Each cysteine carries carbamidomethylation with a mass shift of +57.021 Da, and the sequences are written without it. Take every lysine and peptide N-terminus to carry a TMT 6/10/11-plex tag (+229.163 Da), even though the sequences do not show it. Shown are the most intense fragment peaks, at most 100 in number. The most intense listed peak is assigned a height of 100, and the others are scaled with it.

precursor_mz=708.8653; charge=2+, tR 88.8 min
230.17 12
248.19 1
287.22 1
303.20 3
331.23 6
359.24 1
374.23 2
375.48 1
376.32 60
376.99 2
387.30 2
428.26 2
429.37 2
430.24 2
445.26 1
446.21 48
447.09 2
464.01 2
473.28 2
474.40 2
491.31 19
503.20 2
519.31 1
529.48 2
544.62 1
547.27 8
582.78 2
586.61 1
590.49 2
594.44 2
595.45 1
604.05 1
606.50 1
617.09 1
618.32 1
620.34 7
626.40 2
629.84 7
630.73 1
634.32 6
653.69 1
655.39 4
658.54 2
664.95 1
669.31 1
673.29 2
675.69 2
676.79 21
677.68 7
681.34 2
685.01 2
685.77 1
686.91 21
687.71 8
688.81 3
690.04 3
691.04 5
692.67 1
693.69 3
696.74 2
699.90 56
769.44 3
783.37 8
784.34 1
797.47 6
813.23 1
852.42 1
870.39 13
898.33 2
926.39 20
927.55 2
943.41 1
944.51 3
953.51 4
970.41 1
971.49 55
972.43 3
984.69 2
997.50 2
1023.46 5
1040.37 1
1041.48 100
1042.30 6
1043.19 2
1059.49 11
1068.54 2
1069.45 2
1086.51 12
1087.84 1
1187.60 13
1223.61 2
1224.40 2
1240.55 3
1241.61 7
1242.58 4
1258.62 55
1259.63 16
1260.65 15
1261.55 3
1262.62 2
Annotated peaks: 376.32 (y(1)); 491.31 (y(2)); 620.34 (y(3)); 783.37 (y(4)); 870.39 (y(5)); 971.49 (y(6)); 1086.51 (y(7)); 331.23 (b(1)); 446.21 (b(2)); 547.27 (b(3)); 634.32 (b(4)); 797.47 (b(5)); 926.39 (b(6)); 1041.48 (b(7)); 473.28 (y(2)-18); 953.51 (y(6)-18); 1023.46 (b(7)-18); 303.20 (a(1)); 769.44 (a(5)); 699.90 (parent-18^2); 447.09 (b(2) isotope); 784.34 (y(4) isotope); 927.55 (b(6) isotope); 972.43 (y(6) isotope); 1042.30 (b(7) isotope)
What it could be:
#1 TDTSYEDK - 99%
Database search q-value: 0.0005 | Specificity: one end was not made by the enzyme | Order not shown by the fragments: none

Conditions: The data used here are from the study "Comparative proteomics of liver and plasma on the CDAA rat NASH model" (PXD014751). Derived from Rattus norvegicus. The sample: strain: Han Wistar (RjHan:WI); time: 12 weeks on diet; diet: CDAA and CSAA animals mixed in one TMT plex. Peptides were generated by digestion with trypsin. Recorded with CID fragmentation (instrument: Orbitrap Fusion Lumos). Fragment tolerance: 0.5 m/z.